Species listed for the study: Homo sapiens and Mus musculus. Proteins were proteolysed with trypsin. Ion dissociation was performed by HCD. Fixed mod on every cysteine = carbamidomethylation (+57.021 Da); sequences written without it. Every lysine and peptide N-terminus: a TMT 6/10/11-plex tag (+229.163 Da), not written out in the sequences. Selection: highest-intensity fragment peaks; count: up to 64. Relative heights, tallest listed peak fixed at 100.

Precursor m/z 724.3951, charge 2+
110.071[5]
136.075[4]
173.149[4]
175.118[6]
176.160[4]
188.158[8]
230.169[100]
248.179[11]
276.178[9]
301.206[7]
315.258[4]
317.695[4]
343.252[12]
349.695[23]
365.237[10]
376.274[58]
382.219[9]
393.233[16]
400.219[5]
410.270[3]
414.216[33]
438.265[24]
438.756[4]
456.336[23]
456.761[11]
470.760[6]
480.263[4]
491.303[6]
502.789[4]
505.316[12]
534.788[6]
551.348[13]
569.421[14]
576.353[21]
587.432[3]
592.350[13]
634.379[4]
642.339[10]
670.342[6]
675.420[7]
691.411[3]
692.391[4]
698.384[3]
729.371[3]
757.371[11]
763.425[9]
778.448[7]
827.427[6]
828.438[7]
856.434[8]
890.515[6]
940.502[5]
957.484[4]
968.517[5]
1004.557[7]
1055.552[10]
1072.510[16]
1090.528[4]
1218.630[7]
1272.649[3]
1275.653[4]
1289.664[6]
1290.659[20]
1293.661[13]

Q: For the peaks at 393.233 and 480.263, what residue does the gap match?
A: A gap of 87.030 fits serine (S), residue mass 87.032.

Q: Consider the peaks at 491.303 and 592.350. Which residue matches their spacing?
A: The spacing of 101.047 matches threonine (T), whose residue mass is 101.048.

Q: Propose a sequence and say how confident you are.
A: YSW(kyn)SVTDK
Estimated probability: 90%
Next best: n/a

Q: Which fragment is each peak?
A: 136.08 = immonium Y | 230.17 = whole tag | 365.24 = a1 | 376.27 = y1 | 393.23 = b1 | 480.26 = b2 | 491.30 = y2 | 592.35 = y3 | 642.34 = a3 | 670.34 = b3 | 691.41 = y4 | 729.37 = a4 | 757.37 = b4 | 778.45 = y5 | 828.44 = a5 | 856.43 = b5 | 957.48 = b6 | 968.52 = y6 | 1055.55 = y7 | 1072.51 = b7

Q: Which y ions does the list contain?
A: y1, y2, y3, y4, y5, y6 and y7.

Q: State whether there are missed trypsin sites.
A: No missed sites.

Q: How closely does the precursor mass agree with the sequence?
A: The m/z should be 724.3953 in theory, so the error is -0.3 ppm.

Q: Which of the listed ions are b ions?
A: b1, b2, b3, b4, b5, b6 and b7.